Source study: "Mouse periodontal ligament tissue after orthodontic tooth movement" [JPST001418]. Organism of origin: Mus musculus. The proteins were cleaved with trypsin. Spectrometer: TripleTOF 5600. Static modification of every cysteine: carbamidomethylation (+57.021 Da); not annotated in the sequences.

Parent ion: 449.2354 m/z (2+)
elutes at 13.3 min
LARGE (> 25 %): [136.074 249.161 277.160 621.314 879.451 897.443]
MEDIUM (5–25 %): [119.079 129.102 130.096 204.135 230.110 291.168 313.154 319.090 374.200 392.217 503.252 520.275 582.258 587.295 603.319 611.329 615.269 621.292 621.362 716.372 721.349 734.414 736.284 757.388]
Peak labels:
204.135,y2
291.168,y3
392.217,y4
520.275,y5
621.314,y6
734.414,y7
277.160,b2
129.102,y1-18
374.200,y4-18
503.252,y5-17
603.319,y6-18
249.161,a2
136.074,immonium Y
Potential peptides:
#1 YLTQTSGK [99%]
Calculated monoisotopic mass: 896.4603 Da | Backbone bonds with an ion: 6 of 7 | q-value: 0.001 | Observed mass: 896.456 Da | Residues the ladder does not order: G7-K8